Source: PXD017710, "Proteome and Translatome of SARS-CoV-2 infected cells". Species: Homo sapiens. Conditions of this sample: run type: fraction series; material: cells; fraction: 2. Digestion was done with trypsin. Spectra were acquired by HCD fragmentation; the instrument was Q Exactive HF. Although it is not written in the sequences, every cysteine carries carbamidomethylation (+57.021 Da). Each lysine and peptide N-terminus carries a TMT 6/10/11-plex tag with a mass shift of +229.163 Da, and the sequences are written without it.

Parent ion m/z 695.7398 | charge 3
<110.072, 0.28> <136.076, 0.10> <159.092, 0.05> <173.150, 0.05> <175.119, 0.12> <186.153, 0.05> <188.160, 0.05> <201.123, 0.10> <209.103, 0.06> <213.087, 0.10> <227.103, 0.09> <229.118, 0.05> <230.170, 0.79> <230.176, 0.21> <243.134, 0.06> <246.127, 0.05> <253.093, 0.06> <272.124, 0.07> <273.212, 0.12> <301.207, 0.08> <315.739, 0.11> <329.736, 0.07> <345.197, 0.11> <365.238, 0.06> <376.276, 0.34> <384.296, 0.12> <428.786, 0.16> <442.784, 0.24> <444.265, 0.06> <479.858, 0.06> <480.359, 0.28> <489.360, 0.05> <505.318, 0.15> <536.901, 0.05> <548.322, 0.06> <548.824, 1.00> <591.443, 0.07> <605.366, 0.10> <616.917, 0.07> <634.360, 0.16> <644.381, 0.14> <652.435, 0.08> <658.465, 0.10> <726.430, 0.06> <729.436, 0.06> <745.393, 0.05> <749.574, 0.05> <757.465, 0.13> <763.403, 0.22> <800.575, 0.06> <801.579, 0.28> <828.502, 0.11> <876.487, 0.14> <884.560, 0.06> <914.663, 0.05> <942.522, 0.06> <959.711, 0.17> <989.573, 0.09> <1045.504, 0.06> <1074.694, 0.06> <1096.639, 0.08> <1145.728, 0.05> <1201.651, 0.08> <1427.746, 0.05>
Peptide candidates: {"AKPEPDILEEEK": 0.99}
PTMs: only the fixed ones
Theoretical neutral mass: 2084.1974 Da
Matched intensity: 49%
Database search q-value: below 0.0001
From protein: Transmembrane protein 192 (TMEM192, Q8IY95)
Observed mass: 2084.198 Da
Fragment assignments:
* 230.17 = cleaved tag
* 273.21 = a(1)
* 301.21 = b(1)
* 329.74 = b(2)^2
* 376.28 = y(1)
* 442.78 = b(4)^2
* 505.32 = y(2)
* 548.82 = b(6)^2
* 605.37 = b(7)^2
* 634.36 = y(3)
* 658.47 = b(2)
* 726.43 = b(9)^2
* 745.39 = y(4)-18
* 763.40 = y(4)
* 876.49 = y(5)
* 884.56 = b(4)
* 989.57 = y(6)
* 1096.64 = b(6)
* 1201.65 = y(8)
* 1427.75 = y(10)